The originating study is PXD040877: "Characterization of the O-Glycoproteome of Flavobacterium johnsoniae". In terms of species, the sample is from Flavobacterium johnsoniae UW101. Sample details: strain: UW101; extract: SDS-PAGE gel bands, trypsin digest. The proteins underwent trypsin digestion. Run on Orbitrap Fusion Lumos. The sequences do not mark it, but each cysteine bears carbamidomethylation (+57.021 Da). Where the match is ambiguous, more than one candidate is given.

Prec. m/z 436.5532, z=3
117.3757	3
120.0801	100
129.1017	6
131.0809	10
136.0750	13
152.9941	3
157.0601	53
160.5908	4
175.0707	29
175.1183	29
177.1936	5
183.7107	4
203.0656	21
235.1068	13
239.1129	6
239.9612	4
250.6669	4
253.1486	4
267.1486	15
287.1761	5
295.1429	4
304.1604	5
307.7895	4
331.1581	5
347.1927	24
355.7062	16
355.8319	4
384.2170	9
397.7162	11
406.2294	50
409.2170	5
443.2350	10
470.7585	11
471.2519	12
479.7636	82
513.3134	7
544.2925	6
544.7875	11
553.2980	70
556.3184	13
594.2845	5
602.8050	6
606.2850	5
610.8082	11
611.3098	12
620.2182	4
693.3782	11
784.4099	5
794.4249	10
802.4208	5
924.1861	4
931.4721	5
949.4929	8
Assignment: SDFFTHIRER, firm
Monoisotopic mass: 1306.6418 Da; Taxon: Flavobacterium johnsoniae; Measured neutral mass: 1306.638 Da
Assigned peaks: immonium F (120.0801) | y7^2+ (479.7636) | y8^2+ (553.2980) | y6^2+ (406.2294) | a2 (175.0707) | y1 (175.1183) | y5-NH3^2+ (347.1927) | b2 (203.0656) | y5^2+ (355.7062) | internal FF-CO (267.1486) | y4-NH3 (556.3184) | y7-NH3^2+ (471.2519) | y9^2+ isotope (611.3098) | y5-NH3 (693.3782) | y9^2+ (610.8082) | y6-NH3^2+ (397.7162) | y7-H2O^2+ (470.7585) | y8-NH3^2+ (544.7875) | y3-NH3 (443.2350) | y6-NH3 (794.4249) | internal TH (239.1129) | y8-H2O^2+ (544.2925) | y2 (304.1604) | y4^2+ (287.1761) | internal FF (295.1429)